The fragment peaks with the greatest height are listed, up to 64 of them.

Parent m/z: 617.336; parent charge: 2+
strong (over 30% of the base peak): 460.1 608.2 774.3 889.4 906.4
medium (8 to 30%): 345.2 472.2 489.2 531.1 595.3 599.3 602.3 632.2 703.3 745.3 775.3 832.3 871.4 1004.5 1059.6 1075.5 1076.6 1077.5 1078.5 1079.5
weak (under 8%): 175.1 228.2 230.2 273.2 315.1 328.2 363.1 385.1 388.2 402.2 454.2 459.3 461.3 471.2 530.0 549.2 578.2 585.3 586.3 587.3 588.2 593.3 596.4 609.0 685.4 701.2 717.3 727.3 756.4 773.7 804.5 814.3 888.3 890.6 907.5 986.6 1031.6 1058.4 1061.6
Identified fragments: 175.1 [y1], 402.2 [y3], 489.2 [y4], 602.3 [y5], 703.3 [y6], 774.3 [y7], 889.4 [y8], 460.1 [b2], 531.1 [b3], 632.2 [b4], 745.3 [b5], 832.3 [b6], 1059.6 [b8], 328.2 [y2-NH3], 385.1 [y3-NH3], 471.2 [y4-H2O], 472.2 [y4-NH3], 585.3 [y5-NH3], 685.4 [y6-H2O], 756.4 [y7-H2O], 727.3 [b5-H2O], 814.3 [b6-H2O], 345.2 [y2 or b1], 871.4 [y8-H2O or b7-H2O], 608.2 [p-H2O++], 775.3 [y7 M+1], 890.6 [y8 M+1]
Rank 1: (tmt)-DDATLSGK(ac)R
Probability correct: 0.99
From protein: 28 kDa heat- and acid-stable phosphoprotein (PDAP1, Q13442); Position in protein: 165-173; Species: Homo sapiens; Precursor neutral mass: 1232.657 Da; Order not shown by the fragments: G7-K8

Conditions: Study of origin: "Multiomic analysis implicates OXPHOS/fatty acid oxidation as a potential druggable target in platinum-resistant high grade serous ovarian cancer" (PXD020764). Taxonomy: Homo sapiens. Paired high grade serous ovarian cancer cell lines taken from three patients before and after acquiring platinum resistance were treated with carboplatin (8 and 24 hours) or vehicle, in biological triplicate, and profiled by multiomics to find pathways linked to resistance. These runs are the acetylome of the cell lines, multiplexed as six TMT-10plex groups, each with a pooled bridge channel. Sample conditions: material: cells; health: high grade serous ovarian cancer; extract: acetyl-lysine peptide enrichment (acetylome); multiplexed conditions: cell line pairs (platinum-sensitive and resistant), carboplatin 8 h, 24 h or vehicle, plus bridge channel. The peptides come from proteins digested with trypsin. Data were collected with CID fragmentation on Orbitrap Fusion. Fragments were measured at unit resolution, so match them within 0.5 m/z.